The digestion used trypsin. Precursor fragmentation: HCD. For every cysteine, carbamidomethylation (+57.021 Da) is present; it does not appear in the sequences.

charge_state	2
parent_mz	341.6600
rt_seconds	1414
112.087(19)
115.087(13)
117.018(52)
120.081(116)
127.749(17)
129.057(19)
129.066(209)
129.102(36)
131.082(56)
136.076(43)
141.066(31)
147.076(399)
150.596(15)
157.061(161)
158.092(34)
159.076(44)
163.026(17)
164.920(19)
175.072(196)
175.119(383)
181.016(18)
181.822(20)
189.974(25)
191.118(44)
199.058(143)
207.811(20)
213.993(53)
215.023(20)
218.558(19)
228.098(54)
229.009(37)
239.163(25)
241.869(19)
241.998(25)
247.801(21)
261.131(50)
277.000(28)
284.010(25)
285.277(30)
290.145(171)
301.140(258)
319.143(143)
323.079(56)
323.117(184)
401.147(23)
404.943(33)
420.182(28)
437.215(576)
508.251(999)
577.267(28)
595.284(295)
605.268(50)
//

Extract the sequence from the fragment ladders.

With m/z 341.6600 and charge 2+, the precursor has a neutral mass of 681.305 Da.

Beginning at water plus a proton (19.018), read the y ions from the C-terminus:
y1 175.119: +156.101 = R
y2 290.145: +115.026 = D
y3 437.215: +147.070 = F
y4 508.251: +71.036 = A
y5 595.284: +87.033 = S
What is left from the last y ion to MH+: 87.03 = S

The matched sequence, SSAFDR, has a theoretical mass of 681.308 Da.

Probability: 99%
Explained peaks: [(508.251, "y4"), (437.215, "y3"), (147.076, "a2"), (175.119, "y1"), (595.284, "y5"), (175.072, "b2"), (290.145, "y2"), (157.061, "b2-H2O"), (120.081, "imm(F)"), (131.082, "int SA-CO"), (228.098, "b3-H2O"), (159.076, "int SA"), (158.092, "y1-NH3"), (141.066, "int SA-H2O"), (112.087, "imm(R-NH3)")]